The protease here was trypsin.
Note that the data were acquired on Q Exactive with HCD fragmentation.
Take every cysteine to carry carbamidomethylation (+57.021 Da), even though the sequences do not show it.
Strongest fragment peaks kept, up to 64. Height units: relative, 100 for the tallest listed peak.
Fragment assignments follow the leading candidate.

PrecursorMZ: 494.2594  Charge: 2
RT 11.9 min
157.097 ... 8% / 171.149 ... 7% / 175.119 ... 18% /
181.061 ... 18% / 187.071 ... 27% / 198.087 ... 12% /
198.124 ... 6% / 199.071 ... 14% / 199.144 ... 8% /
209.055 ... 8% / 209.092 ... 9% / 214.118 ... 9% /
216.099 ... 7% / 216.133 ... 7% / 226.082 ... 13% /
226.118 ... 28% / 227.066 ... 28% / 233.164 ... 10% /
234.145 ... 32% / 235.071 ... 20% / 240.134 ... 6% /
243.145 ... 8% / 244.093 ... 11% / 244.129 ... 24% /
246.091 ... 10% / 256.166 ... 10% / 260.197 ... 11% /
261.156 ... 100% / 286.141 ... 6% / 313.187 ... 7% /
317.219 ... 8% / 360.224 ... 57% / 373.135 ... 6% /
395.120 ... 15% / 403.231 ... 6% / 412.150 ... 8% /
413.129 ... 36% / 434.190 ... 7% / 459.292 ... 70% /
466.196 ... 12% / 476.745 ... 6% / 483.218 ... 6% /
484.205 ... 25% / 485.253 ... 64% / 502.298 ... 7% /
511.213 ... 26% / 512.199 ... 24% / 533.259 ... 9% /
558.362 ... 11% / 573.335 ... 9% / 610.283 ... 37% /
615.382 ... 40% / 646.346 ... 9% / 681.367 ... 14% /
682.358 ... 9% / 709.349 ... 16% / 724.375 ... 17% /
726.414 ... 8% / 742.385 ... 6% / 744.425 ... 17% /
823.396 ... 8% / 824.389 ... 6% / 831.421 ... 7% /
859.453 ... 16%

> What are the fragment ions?
261.156 [y2]; 360.224 [y3]; 459.292 [y4]; 558.362 [y5]; 615.382 [y6]; 744.425 [y7]; 859.453 [y8]; 244.093 [b2]; 373.135 [b3]; 243.145 [y2-H2O]; 244.129 [y2-NH3]; 726.414 [y7-H2O]; 226.082 [b2-H2O]; 227.066 [b2-NH3]; 412.150 [b4-H2O]; 413.129 [b4-NH3]; 511.213 [b5-H2O]; 512.199 [b5-NH3]; 610.283 [b6-H2O]; 709.349 [b7-H2O]; 823.396 [b8-H2O]; 216.099 [a2]; 485.253 [prec-H2O++]; 157.097 [internal GV]; 171.149 [internal VV-CO]; 187.071 [internal EG]; 199.144 [internal VV]; 214.118 [internal VN]; 256.166 [internal GVV]; 286.141 [internal EGV]; 313.187 [internal VVN]

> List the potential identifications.
1. QDEGVVVNK: 0.99

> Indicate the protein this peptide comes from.
Ferredoxin--NADP reductase, chloroplastic (LOC104241035, A0A1U7XQ91, Nicotiana sylvestris), residues 71 to 79; it is shared, with other genes numbering 2.

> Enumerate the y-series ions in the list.
y2, y3, y4, y5, y6, y7 and y8.